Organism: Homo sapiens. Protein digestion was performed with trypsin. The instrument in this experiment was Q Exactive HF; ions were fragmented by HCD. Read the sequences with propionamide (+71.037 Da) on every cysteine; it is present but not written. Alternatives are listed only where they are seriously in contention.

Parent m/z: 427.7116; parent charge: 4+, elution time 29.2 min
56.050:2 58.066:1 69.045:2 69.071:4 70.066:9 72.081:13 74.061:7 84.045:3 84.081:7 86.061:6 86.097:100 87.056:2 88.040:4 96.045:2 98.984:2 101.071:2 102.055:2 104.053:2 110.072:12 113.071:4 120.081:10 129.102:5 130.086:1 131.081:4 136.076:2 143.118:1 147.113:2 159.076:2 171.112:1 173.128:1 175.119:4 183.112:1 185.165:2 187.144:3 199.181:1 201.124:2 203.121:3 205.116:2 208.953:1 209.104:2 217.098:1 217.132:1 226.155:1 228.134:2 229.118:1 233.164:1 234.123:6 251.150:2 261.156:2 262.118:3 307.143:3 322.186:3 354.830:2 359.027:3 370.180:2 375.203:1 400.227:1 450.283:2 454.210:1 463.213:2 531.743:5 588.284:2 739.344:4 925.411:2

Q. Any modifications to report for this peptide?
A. No modifications to list.

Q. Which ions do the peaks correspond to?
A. y(1) at 175.12, y(2) at 322.19, y(3) at 450.28, y(5)^2 at 370.18, y(7) at 925.41, y(7)^2 at 463.21, y(8)^2 at 531.74, y(8)^3 at 354.83, y(9)^2 at 588.28, b(2) at 159.08, y(3)-17^2 at 217.13, y(7)-18^2 at 454.21, a(2) at 131.08, int HA at 209.10, int IN at 228.13, int NF-28 at 234.12, int LH at 251.15, int NF at 262.12, int INF at 375.20, T immonium at 74.06, K-17 immonium at 84.08, L/I immonium at 86.10, N immonium at 87.06, D immonium at 88.04, H immonium at 110.07, F immonium at 120.08

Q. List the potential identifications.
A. GTINFLHADCDKFR (99%)

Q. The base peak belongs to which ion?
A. m/z 86.097 represents L/I immonium, namely the immonium ion of leucine or isoleucine.

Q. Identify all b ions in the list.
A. b2.